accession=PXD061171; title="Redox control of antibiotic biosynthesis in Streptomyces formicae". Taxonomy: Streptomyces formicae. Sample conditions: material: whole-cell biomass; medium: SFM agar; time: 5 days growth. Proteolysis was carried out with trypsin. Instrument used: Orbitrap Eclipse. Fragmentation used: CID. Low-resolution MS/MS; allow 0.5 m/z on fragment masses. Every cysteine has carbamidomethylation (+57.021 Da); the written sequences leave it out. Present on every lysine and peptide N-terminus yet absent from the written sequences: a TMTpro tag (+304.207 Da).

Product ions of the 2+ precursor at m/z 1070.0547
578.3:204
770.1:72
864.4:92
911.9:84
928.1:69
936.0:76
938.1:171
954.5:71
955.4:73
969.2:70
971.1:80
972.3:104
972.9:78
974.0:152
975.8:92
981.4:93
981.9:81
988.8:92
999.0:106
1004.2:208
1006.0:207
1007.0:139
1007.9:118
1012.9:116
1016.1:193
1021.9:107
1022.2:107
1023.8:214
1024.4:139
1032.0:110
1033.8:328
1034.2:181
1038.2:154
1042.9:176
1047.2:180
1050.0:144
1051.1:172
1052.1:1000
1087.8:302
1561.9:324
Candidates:
#1 GTDPNAYGDAFGAFK (prob. 0.60)
Precursor neutral mass: 2138.095 Da
Interpreted peaks: [(1561.9, "y12"), (578.3, "b3")]